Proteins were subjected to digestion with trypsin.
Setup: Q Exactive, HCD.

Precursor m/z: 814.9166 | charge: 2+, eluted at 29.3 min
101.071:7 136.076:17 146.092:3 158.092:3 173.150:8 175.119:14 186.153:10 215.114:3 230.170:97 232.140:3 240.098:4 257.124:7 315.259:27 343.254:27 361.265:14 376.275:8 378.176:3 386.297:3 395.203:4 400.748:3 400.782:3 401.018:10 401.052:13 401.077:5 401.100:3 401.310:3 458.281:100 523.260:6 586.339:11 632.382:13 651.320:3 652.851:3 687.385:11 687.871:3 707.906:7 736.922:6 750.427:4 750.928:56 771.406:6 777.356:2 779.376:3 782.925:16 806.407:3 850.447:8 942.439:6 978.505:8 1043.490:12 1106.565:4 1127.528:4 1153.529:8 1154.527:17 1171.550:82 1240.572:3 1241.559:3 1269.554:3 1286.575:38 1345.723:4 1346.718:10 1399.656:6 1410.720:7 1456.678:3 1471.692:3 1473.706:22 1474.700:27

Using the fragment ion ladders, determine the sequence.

The precursor is at m/z 814.9166, its charge is 2+, and its neutral mass is 1627.819 Da.

y ions, from the C-terminus, starting at water plus a proton (19.018):
y1 175.119: +156.101 = R
y2 232.140: +57.021 = G
y3 395.203: +163.063 = Y
y4 523.260: +128.057 = Q
y5 651.320: +128.060 = Q
y6 779.376: +128.056 = Q
y7 942.439: +163.063 = Y
y8 1043.490: +101.051 = T
y9 1171.550: +128.060 = Q
y10 1286.575: +115.025 = a mass that would fit D
MH+ minus the last y ion: 342.25 = L/I with the terminal +229.16

b-ion ladder, read starting at the N-terminus, from a single proton (1.007):
b1 343.254: +342.247 = L/I with the terminal +229.16
b2 458.281: +115.027 = a mass that would fit D
b3 586.339: +128.058 = Q
b4 687.385: +101.046 = T
b5 850.447: +163.062 = Y
b6 978.505: +128.058 = Q
b7 1106.565: +128.060 = Q

These steps get as far as [+229.1629]-L[gap 115.027]QTYQQQYGR, leaving the gaps open. Mass does not tell L from I, so L stands for either.

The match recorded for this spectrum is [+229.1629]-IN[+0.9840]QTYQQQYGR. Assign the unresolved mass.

115.027 = N[+0.9840] (calculated 115.027)
Peptide mass: 1627.816 Da (calculated).

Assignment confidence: 0.99
Labelled peaks: 101.071 = imm(Q), 136.076 = imm(Y), 158.092 = y1-NH3, 175.119 = y1, 215.114 = y2-NH3, 230.170 = tag ion, 232.140 = y2, 257.124 = internal QQ, 315.259 = a1, 343.254 = b1, 378.176 = y3-NH3, 395.203 = y3, 458.281 = b2, 523.260 = y4, 586.339 = b3, 651.320 = y5, 687.385 = b4, 779.376 = y6, 806.407 = prec-NH3(2+), 850.447 = b5, 942.439 = y7, 978.505 = b6, 1043.490 = y8, 1106.565 = b7, 1153.529 = y9-H2O, 1154.527 = y9-NH3, 1171.550 = y9, 1269.554 = y10-NH3, 1286.575 = y10